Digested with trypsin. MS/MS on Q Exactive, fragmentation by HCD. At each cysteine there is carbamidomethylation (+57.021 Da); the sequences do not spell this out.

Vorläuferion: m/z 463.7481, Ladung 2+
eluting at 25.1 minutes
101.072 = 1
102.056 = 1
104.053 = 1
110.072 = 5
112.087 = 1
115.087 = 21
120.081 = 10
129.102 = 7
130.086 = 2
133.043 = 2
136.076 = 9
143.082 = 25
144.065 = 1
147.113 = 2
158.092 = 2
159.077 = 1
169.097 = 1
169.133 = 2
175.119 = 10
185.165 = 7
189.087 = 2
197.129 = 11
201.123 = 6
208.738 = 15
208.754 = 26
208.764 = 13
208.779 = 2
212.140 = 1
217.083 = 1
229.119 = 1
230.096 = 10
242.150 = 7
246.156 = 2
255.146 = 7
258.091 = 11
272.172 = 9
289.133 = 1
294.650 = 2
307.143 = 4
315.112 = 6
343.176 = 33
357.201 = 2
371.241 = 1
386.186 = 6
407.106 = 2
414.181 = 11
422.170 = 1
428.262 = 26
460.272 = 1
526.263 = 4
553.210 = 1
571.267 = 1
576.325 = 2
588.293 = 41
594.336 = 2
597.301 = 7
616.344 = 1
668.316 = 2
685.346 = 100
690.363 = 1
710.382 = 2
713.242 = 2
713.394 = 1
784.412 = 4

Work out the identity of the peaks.
mz,ion
175.119,y1
272.172,y2
371.241,y3
428.262,y4
588.293,y5
294.650,y5^2+
685.346,y6
343.176,y6^2+
784.412,y7
143.082,b2
242.150,b3
158.092,y1-NH3
255.146,y2-NH3
571.267,y5-NH3
668.316,y6-NH3
115.087,a2
169.133,int. VP-CO
197.129,int. VP
230.096,int. PC-CO
258.091,int. PC
315.112,int. PCG
414.181,int. VPCG
112.087,imm R-NH3
133.043,imm C(cam)

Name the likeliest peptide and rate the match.
AAVPCGVPR (99%)